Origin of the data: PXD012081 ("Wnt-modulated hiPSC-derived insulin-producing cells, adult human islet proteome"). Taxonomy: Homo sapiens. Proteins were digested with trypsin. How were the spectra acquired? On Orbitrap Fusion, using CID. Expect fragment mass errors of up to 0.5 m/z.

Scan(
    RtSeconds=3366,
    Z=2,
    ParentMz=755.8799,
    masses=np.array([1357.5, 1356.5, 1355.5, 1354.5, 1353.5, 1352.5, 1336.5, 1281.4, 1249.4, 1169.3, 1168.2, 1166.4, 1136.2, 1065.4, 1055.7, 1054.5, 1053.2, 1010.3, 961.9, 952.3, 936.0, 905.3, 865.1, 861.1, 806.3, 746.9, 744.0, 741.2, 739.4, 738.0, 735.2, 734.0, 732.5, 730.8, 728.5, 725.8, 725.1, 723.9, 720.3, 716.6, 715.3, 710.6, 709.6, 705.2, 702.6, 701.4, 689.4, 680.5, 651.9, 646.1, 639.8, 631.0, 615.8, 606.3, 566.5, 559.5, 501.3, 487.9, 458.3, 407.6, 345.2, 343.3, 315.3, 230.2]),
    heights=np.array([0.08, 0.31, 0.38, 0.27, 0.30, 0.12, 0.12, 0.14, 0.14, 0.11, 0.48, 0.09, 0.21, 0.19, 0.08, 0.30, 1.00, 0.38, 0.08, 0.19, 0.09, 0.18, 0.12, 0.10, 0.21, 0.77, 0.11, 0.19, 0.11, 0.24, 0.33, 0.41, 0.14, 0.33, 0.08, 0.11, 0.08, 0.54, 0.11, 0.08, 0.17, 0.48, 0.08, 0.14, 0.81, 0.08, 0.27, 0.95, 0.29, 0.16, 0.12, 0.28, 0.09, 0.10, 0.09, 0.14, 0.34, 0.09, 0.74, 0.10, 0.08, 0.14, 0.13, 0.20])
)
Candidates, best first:
1. [+229.1629]-IDTSC[+57.0215]VC[+57.0215]ALSR [confident]
PTMs: a TMT 6/10/11-plex tag on the N-terminus, carbamidomethylation on C5 and carbamidomethylation on C7
Error: -2.0 ppm
Explained intensity: 33%
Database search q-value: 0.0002
From protein: Neurotrophin-3 (NTF3, P20783)
Precursor neutral mass: 1509.745 Da
Peak assignments:
m/z 606.3: y5
m/z 705.2: y6
m/z 865.1: y7
m/z 952.3: y8
m/z 1053.2: y9
m/z 1168.2: y10
m/z 343.3: b1
m/z 458.3: b2
m/z 646.1: b4
m/z 806.3: b5
m/z 905.3: b6
m/z 1065.4: b7
m/z 1136.2: b8
m/z 1249.4: b9
m/z 1336.5: b10
m/z 746.9: precursor-H2O^2
m/z 1169.3: y10+i